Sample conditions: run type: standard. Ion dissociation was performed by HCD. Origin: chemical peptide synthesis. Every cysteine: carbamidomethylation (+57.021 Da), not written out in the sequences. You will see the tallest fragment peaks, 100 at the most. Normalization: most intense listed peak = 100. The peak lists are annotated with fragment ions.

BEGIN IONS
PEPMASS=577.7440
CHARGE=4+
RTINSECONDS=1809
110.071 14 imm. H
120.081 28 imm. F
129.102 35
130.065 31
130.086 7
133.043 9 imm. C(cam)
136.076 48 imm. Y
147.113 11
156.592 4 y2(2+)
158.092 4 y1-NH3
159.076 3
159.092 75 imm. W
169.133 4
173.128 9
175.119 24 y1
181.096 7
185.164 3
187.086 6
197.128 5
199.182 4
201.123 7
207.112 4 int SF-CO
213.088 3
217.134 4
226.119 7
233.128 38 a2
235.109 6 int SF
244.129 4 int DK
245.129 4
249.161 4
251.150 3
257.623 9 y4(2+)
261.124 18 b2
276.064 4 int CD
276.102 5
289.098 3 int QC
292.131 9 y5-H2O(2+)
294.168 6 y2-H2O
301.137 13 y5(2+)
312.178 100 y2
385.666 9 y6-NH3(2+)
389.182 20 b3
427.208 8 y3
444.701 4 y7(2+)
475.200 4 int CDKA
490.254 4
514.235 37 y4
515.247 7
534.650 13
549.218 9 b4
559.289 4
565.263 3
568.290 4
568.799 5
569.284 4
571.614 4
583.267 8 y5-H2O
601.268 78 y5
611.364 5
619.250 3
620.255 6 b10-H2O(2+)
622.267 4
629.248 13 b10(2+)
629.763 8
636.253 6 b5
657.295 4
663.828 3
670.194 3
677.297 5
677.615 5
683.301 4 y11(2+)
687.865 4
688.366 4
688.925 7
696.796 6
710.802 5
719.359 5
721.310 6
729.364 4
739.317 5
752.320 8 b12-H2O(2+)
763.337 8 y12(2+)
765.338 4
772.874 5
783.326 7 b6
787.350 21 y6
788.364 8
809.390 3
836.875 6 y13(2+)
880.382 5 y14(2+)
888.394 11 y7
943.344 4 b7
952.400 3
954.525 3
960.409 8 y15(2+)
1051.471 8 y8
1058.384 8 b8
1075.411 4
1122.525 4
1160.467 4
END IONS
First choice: PYQCSFCDKAYTWSSDHR
Est. probability: 0.99
Other possibilities: nothing close
Modifications: only the fixed ones
Formula: C100H138N28O32S2
Calculated mass: 2306.9473 Da
Explained intensity: 68%
Bonds covered: 15 of 17
Observed mass: 2306.947 Da